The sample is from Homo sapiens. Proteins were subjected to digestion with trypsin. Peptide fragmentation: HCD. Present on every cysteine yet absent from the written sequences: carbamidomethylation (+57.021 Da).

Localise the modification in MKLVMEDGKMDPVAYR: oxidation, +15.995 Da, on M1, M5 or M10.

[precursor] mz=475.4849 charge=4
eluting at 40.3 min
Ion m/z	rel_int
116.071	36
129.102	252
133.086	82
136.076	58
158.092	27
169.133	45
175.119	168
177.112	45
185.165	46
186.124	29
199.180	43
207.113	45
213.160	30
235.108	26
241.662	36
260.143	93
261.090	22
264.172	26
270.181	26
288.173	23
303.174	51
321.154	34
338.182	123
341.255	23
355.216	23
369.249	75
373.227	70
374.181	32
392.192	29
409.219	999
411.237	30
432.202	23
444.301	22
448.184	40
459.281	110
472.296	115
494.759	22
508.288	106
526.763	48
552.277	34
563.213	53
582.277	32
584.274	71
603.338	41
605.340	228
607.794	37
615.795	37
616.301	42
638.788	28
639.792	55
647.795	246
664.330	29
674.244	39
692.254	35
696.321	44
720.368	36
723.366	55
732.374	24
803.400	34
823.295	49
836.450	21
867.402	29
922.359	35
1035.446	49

Site = M10; peptide = MKLVMEDGKM[+15.9949]DPVAYR. Looking at y9++ at 526.763, y10++ at 584.274 and b5 at 603.338, the match is with M10, not with M5. Judged by b2 at 260.143, b4 at 472.296 and y10++ at 584.274, the fit is to M10 and not to M1.

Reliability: 99%
Annotated peaks: 136.076 immonium Y; 158.092 y1-NH3; 175.119 y1; 185.165 int LV-CO; 186.124 int GK; 207.113 int AY-CO; 213.160 int LV; 235.108 int AY; 260.143 b2; 261.090 int ME; 303.174 y5++; 321.154 y2-NH3; 338.182 y2; 341.255 int KLV; 355.216 b3-H2O; 373.227 b3; 392.192 y3-NH3; 409.219 y3; 432.202 b11+++; 444.301 a4; 448.184 int DGKM[+15.9949]; 472.296 b4; 508.288 y4; 526.763 y9++; 552.277 y10-CH4SO++; 584.274 y10++; 603.338 b5; 605.340 y5; 638.788 b11-H2O++; 639.792 y11-H2O++; 647.795 b11++; 696.321 b12++; 720.368 y6; 732.374 b6; 803.400 y7-CH4SO; 867.402 y7